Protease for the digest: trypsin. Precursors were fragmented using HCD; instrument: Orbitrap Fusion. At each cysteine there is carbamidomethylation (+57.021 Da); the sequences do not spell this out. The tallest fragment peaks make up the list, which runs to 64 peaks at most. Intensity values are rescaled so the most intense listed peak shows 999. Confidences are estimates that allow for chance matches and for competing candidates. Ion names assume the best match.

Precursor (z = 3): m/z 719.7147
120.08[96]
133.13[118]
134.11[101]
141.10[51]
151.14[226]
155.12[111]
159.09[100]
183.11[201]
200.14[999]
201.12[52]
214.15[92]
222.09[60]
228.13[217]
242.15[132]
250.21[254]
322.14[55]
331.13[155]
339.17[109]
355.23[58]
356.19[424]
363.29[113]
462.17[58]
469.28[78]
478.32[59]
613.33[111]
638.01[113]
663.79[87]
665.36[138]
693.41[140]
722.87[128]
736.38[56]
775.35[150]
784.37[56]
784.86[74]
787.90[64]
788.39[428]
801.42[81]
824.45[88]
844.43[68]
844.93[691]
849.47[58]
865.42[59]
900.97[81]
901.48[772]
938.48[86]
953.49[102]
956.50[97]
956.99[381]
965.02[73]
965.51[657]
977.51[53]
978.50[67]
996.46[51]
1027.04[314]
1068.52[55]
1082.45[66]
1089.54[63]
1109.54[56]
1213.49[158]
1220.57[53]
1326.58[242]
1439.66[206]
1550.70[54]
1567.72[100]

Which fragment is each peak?
151.14 (y1), 250.21 (y2), 363.29 (y3), 478.32 (y4), 693.41 (y6), 824.45 (y7), 953.49 (y8), 1068.52 (y9), 665.36 (y11^2), 722.87 (y12^2), 788.39 (y13^2), 844.93 (y14^2), 901.48 (y15^2), 965.51 (y16^2), 228.13 (b2), 356.19 (b3), 469.28 (b4), 133.13 (y1-H2O), 134.11 (y1-NH3), 956.50 (y16-H2O^2), 956.99 (y16-NH3^2), 339.17 (b3-NH3), 200.14 (a2), 214.15 (internal LQ-CO), 242.15 (internal LQ), 331.13 (internal SQD), 355.23 (internal LQL), 462.17 (internal MSQD)

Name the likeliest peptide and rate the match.
NLQLLMDR[Label:13C(6)]VDEMSQDIVK[Label:2H(4)] (0.99)

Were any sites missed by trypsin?
None were missed.

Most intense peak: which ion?
m/z 200.14, ion a2, the first 2 residues (NL), charge 1+, minus CO.

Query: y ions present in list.
y1, y2, y3, y4, y6, y7, y8, y9, y11, y12, y13, y14, y15 and y16.

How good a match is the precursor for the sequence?
Error in ppm: +0.4 (calculated m/z 719.7144).